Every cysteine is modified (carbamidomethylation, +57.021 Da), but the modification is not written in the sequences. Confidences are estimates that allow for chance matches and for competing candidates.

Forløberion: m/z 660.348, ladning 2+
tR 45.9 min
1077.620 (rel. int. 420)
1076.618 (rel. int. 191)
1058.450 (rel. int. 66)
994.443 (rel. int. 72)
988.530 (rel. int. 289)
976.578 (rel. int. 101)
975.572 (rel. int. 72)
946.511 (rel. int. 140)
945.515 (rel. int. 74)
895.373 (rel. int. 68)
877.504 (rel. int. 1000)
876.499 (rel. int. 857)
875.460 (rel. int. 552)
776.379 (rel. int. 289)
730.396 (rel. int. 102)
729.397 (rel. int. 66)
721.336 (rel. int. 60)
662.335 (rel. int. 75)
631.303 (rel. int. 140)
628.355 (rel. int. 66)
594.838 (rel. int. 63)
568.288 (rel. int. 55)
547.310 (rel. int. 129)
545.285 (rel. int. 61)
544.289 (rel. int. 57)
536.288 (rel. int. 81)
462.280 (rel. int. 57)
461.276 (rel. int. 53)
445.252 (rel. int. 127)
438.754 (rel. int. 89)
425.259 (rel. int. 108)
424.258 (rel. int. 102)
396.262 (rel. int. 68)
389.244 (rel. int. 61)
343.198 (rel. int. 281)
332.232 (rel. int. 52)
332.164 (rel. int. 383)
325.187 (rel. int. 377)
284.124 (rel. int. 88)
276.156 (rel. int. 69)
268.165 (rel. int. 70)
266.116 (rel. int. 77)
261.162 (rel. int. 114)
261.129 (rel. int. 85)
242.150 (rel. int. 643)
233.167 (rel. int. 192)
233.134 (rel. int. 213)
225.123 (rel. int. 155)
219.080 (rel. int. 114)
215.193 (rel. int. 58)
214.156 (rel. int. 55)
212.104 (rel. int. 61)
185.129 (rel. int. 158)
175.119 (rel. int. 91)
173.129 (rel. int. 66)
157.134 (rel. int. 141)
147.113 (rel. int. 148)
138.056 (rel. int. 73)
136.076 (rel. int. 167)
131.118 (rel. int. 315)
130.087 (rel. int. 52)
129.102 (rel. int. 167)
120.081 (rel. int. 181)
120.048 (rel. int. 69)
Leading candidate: LAM[+15.9949]IVNDGTIEK (99%)
Formula: C56H98N14O20S
Calculated mass: 1318.6803 Da
Explained intensity: 22%
Cleavages seen: 9 of 11
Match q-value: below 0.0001
Taxon: Ectocarpus siliculosus
Measured neutral mass: 1318.681 Da
Annotated peaks: 147.113 (y1) | 276.156 (y2) | 389.244 (y3) | 547.310 (y5) | 662.335 (y6) | 776.379 (y7) | 988.530 (y9) | 568.288 (y10^2) | 185.129 (b2) | 332.164 (b3) | 445.252 (b4) | 129.102 (y1-18) | 130.087 (y1-17) | 536.288 (y10-64^2) | 268.165 (b3-64) | 157.134 (a2)

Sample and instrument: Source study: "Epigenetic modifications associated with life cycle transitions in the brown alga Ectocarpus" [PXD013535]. organism=Ectocarpus siliculosus. Conditions of this sample: strain: Ec32; material: histones from isolated nuclei; extract: acid-extracted histones, SDS-PAGE gel band, protease digest. The proteins were cleaved with trypsin. Instrument and fragmentation method: Q Exactive HF-X, HCD.